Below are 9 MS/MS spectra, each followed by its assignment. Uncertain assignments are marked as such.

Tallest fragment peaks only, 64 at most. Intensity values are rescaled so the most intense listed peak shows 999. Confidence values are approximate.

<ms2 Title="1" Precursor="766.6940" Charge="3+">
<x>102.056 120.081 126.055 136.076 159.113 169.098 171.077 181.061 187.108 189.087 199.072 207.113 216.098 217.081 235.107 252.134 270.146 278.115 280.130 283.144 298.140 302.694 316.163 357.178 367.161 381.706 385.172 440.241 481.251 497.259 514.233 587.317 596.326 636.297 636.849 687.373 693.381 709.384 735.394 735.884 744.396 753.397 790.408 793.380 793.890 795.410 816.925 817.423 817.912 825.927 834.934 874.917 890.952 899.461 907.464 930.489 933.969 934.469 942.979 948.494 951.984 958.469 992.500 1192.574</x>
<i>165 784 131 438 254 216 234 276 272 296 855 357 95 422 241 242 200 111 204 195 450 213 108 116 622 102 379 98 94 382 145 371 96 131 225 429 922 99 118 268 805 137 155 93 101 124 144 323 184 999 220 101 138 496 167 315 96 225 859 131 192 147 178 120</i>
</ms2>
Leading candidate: ESVSFYNTVSRPAS(+79.97)PVGGHRA
Assignment confidence: 85%
Alternative assignments: ESVSFYNTVS(+79.97)RPASPVGGHRA (10%)
The site of the modification is ambiguous.
Assignments for the first candidate: [(102.056, "a1+"), (120.081, "immonium F"), (136.076, "immonium Y"), (159.113, "internal-SV-CO"), (169.098, "internal-PA"), (187.108, "internal-SV"), (189.087, "a2+"), (199.072, "b2-H2O+"), (207.113, "internal-SF-CO"), (216.098, "internal-NT"), (217.081, "b2+"), (235.107, "internal-SF"), (278.115, "internal-YN"), (298.140, "b3-H2O+"), (381.706, "y8-H3PO4++"), (385.172, "b4-H2O+"), (440.241, "y4+"), (497.259, "y5+"), (587.317, "y12-H3PO4++"), (596.326, "y6+"), (636.297, "y12++"), (636.849, "y13-H3PO4++"), (687.373, "y14-H3PO4++"), (693.381, "y7+"), (744.396, "y15-H3PO4++"), (793.380, "y15++"), (825.927, "y16-H3PO4++"), (874.917, "y16++"), (899.461, "y17-H3PO4++"), (930.489, "y10-H3PO4+"), (942.979, "y18-H3PO4++"), (992.500, "y19-H3PO4++")]

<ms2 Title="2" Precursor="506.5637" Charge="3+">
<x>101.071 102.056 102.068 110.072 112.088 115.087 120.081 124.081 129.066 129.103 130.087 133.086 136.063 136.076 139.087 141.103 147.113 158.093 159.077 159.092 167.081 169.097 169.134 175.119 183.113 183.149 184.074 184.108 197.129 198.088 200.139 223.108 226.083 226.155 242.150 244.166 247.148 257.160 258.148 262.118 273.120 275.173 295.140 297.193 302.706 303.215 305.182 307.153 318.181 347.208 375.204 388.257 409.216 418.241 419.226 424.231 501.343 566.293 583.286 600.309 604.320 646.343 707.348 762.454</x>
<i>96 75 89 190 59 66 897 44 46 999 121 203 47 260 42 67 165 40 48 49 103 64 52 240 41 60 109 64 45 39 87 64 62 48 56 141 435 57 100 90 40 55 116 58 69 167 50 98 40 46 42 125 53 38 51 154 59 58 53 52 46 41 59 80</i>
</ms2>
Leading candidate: RTPS(+79.97)PADFFNSAK
Assignment confidence: 75%
Alternative assignments: RT(+79.97)PSPADFFNSAK (25%)
The site of the modification is ambiguous.
Assignments for the first candidate: [(112.088, "immonium R-NH3"), (120.081, "immonium F"), (129.103, "y1-H2O+"), (130.087, "y1-NH3+"), (147.113, "y1+"), (200.139, "y2-H2O+"), (273.120, "internal-NSA"), (305.182, "y3+"), (419.226, "y4+"), (424.231, "b4-H3PO4+"), (566.293, "y5+"), (707.348, "b7-H3PO4+")]

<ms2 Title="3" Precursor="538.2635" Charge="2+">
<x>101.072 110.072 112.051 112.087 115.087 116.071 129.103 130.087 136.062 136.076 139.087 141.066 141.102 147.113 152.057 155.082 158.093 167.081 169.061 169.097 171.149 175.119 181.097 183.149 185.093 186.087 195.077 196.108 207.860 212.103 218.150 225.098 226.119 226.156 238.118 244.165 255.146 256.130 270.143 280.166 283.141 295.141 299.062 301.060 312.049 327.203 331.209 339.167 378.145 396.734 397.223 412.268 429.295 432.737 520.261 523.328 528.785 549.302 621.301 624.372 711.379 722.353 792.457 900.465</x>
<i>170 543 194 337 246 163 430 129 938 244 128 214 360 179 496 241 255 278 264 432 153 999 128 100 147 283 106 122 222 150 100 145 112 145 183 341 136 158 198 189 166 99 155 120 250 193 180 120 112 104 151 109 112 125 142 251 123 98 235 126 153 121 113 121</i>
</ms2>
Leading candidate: ANPATPVT(+79.97)PK
Assignment confidence: 99%
Assignments: [(129.103, "y1-H2O+"), (130.087, "y1-NH3+"), (147.113, "y1+"), (158.093, "a2+"), (169.061, "b2-NH3+"), (186.087, "b2+"), (226.156, "y2-H2O+"), (244.165, "y2+"), (255.146, "a3+"), (270.143, "internal-PAT"), (283.141, "b3+"), (327.203, "y3-H3PO4+"), (378.145, "internal-PVT(+79.97)"), (396.734, "y8-H3PO4++"), (523.328, "y5-H3PO4+"), (621.301, "y5+"), (624.372, "y6-H3PO4+"), (722.353, "y6+"), (792.457, "y8-H3PO4+")]

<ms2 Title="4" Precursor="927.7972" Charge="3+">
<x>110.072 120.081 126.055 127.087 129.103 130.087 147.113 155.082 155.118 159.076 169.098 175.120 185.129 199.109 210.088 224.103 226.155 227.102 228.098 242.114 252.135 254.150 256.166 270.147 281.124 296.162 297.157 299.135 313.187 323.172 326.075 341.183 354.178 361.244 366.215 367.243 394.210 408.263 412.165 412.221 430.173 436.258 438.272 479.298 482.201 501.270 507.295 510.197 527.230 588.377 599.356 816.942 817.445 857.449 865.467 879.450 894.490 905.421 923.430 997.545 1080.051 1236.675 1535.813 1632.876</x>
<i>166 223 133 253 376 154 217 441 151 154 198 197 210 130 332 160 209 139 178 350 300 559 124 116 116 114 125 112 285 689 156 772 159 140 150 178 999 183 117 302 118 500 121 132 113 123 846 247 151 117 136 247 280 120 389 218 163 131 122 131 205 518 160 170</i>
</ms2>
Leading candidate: ASS(+79.97)IALPGSMGPPPTTPAAGSQHNLTIK
Assignment confidence: 85%
Alternative assignments: AS(+79.97)SIALPGSMGPPPTTPAAGSQHNLTIK (5%)
The site of the modification is ambiguous.
Assignments for the first candidate: [(110.072, "immonium H"), (129.103, "y1-H2O+"), (130.087, "y1-NH3+"), (147.113, "y1+"), (159.076, "b2+"), (224.103, "internal-PGS-H2O"), (228.098, "b3-H3PO4+"), (242.114, "internal-PGS"), (252.135, "internal-GPP"), (270.147, "internal-TPA"), (296.162, "internal-PPT"), (297.157, "internal-PAAG"), (326.075, "b3+"), (341.183, "b4-H3PO4+"), (361.244, "y3+"), (412.221, "b5-H3PO4+"), (430.173, "internal-PGSMG"), (482.201, "a5+"), (510.197, "b5+"), (527.230, "internal-PGSMGP"), (588.377, "y5+"), (816.942, "y16++"), (817.445, "y16++ M+1"), (865.467, "y17++"), (997.545, "y9+"), (1080.051, "y22++"), (1236.675, "y12+"), (1535.813, "y15+"), (1632.876, "y16+")]

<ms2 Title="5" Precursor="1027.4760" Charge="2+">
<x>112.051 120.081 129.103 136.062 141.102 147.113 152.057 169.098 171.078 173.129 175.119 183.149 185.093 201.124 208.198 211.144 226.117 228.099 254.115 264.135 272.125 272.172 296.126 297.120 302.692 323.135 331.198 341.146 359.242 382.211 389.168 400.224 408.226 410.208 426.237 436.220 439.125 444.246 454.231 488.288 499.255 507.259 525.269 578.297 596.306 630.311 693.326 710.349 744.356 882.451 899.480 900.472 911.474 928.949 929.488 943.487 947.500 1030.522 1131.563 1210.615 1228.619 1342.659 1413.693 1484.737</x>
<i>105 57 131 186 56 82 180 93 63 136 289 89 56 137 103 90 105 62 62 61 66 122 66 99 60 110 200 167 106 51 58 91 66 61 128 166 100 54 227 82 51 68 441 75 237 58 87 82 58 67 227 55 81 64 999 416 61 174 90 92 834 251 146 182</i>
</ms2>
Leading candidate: TS(+79.97)TSIAANPTSPQTEEAIR
Assignment confidence: 60%
Alternative assignments: T(+79.97)STSIAANPTSPQTEEAIR (20%); TSTS(+79.97)IAANPTSPQTEEAIR (10%); TST(+79.97)SIAANPTSPQTEEAIR (5%)
The site of the modification is ambiguous.
Assignments for the first candidate: [(171.078, "b2-H3PO4+"), (175.119, "y1+"), (272.125, "b3-H3PO4+"), (359.242, "y3+"), (439.125, "b4-H2O+"), (488.288, "y4+"), (943.487, "y8+"), (1030.522, "y9+"), (1131.563, "y10+"), (1210.615, "y11-H2O+"), (1228.619, "y11+"), (1342.659, "y12+"), (1413.693, "y13+"), (1484.737, "y14+")]

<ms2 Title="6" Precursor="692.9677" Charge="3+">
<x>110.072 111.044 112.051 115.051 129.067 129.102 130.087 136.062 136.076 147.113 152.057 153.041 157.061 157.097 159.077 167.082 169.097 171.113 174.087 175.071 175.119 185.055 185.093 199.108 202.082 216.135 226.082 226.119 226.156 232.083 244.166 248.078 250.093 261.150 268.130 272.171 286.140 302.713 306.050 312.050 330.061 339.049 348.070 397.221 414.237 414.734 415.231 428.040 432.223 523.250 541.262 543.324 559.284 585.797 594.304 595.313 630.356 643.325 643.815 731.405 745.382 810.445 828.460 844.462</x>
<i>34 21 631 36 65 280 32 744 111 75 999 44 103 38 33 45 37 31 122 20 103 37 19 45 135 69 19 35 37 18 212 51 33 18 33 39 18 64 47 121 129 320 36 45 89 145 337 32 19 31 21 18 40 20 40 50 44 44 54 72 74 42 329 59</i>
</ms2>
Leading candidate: NSSS(+79.97)TGNSDYGVPTSKPNGK
Assignment confidence: 25%
Alternative assignments: NSS(+79.97)STGNSDYGVPTSKPNGK (20%); NSSSTGNS(+79.97)DYGVPTSKPNGK (20%); NSSST(+79.97)GNSDYGVPTSKPNGK (10%)
The site of the modification is ambiguous.
Assignments for the first candidate: [(129.102, "y1-H2O+"), (130.087, "y1-NH3+"), (136.076, "immonium Y"), (147.113, "y1+"), (174.087, "a2+"), (185.055, "b2-NH3+"), (202.082, "b2+"), (268.130, "internal-PTS-H2O"), (272.171, "y5++"), (286.140, "internal-PTS"), (397.221, "y4-H2O+"), (414.237, "internal-PTSK"), (414.734, "y8++"), (415.231, "y4+"), (543.324, "y5+"), (630.356, "y6+"), (731.405, "y7+"), (810.445, "y8-H2O+"), (828.460, "y8+")]

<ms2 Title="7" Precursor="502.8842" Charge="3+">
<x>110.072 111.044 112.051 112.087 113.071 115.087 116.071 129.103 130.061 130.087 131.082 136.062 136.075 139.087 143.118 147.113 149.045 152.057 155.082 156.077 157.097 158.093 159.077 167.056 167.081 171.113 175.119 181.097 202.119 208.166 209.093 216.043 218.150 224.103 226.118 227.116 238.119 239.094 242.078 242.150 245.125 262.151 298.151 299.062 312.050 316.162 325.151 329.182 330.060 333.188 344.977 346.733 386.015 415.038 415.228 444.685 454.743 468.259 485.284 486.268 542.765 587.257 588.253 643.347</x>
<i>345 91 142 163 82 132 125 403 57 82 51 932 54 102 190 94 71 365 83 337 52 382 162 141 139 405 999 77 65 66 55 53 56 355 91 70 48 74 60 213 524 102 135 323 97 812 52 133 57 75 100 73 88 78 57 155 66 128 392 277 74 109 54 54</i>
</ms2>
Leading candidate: S(+79.97)PGTPGTNKPNGYH
Assignment confidence: 90%
Assignments: [(110.072, "immonium H"), (136.075, "immonium Y"), (156.077, "y1+"), (167.081, "b2-H3PO4+"), (224.103, "b3-H3PO4+"), (325.151, "b4-H3PO4+"), (542.765, "y10++"), (587.257, "y5+")]

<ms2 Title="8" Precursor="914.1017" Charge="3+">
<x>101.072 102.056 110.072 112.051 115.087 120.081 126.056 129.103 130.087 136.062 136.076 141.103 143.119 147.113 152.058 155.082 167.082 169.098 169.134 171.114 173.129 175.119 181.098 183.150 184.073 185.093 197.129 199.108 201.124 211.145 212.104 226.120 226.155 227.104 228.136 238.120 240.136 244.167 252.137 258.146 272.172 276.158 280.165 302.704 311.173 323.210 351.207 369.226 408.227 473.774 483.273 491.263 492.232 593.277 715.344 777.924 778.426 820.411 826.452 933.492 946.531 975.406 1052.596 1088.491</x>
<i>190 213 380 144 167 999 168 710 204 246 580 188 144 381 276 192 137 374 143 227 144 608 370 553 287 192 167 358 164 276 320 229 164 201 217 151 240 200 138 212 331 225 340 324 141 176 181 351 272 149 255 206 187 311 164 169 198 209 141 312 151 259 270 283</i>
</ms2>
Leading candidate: TGNTKNDEDIPISAGT(+79.97)ILNITTDEK
Assignment confidence: 45%
Alternative assignments: TGNTKNDEDIPIS(+79.97)AGTILNITTDEK (45%)
The site of the modification is ambiguous.
Assignments for the first candidate: [(102.056, "immonium E"), (129.103, "y1-H2O+"), (130.087, "y1-NH3+"), (147.113, "y1+"), (258.146, "y2-H2O+"), (276.158, "y2+"), (492.232, "y4+"), (593.277, "y5+"), (777.924, "y15-H3PO4++"), (778.426, "y15-H3PO4++ M+1"), (820.411, "y7+"), (933.492, "y8+"), (975.406, "b9+"), (1088.491, "b10+")]

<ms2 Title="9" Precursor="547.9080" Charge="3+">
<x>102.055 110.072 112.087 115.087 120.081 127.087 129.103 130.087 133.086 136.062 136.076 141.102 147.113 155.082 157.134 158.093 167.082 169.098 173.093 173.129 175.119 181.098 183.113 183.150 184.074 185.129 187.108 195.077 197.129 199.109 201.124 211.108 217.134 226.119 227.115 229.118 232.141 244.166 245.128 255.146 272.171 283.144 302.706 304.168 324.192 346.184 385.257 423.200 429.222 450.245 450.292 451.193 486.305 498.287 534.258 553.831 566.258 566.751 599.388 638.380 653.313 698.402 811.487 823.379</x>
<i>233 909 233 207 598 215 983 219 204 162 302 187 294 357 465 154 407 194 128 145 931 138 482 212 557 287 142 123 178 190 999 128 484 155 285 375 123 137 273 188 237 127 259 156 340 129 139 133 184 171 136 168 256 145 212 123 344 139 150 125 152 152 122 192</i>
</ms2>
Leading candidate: EVLAPFSM(+15.99)SHT(+79.97)NGR
Assignment confidence: 70%
Alternative assignments: EVLAPFSM(+15.99)S(+79.97)HTNGR (25%)
The site of the modification is ambiguous.
Assignments for the first candidate: [(102.055, "a1+"), (110.072, "immonium H"), (112.087, "immonium R-NH3"), (120.081, "immonium F"), (158.093, "y1-NH3+"), (175.119, "y1+"), (201.124, "a2+"), (211.108, "b2-H2O+"), (229.118, "b2+"), (232.141, "y2+"), (324.192, "b3-H2O+"), (346.184, "y3+"), (429.222, "y4-H3PO4+"), (566.258, "y10-H3PO4++"), (653.313, "y6-H3PO4+")]

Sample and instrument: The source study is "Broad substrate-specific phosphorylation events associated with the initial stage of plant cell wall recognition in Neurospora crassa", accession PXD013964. Species sampled: Neurospora crassa. Digestion was done with trypsin. Instrument of acquisition: Q Exactive.